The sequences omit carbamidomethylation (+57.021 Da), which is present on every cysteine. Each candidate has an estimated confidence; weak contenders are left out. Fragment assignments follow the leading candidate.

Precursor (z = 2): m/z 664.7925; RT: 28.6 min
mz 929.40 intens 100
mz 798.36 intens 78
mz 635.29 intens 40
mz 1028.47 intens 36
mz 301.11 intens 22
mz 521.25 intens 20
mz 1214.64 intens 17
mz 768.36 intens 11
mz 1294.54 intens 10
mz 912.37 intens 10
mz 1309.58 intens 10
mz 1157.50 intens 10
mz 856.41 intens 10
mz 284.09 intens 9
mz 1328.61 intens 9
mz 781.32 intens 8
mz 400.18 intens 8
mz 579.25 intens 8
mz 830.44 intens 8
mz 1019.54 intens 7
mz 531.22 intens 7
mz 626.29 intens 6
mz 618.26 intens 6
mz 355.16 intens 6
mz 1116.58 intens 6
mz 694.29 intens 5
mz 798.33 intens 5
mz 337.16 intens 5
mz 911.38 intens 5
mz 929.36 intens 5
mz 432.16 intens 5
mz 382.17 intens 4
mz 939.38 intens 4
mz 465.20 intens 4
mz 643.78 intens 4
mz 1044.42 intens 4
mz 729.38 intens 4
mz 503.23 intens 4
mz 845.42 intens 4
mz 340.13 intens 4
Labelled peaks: {"284.09": "b3-NH3", "301.11": "b3", "382.17": "b4-H2O", "400.18": "b4", "465.20": "y8(2+)", "503.23": "a5", "521.25": "y5", "531.22": "b5", "579.25": "y10(2+)", "635.29": "y6", "694.29": "b6", "781.32": "y7-NH3", "798.36": "y7", "911.38": "y8-H2O", "912.37": "y8-NH3", "929.40": "y8", "1028.47": "y9", "1157.50": "y10"}
Peptide: GNEVMYNGMTGR
Confidence: 99%
PTMs: none
Molecular formula: C53H85N17O19S2
Theoretical neutral mass: 1327.5649 Da
Error: +4.2 ppm
Share of listed intensity explained: 72%
Backbone bonds with an ion: 6 of 11
Neutral mass: 1327.570 Da
Residues whose order the peaks leave open: G1-N2, G8-R12

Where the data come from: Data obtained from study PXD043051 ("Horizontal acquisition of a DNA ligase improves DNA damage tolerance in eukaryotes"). Biological source: Adineta vaga. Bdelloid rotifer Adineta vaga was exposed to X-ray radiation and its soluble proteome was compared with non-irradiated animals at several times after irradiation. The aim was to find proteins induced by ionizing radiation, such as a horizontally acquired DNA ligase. Experimental condition: material: whole animal soluble protein extract. Proteolysis: trypsin. Recorded on timsTOF Pro.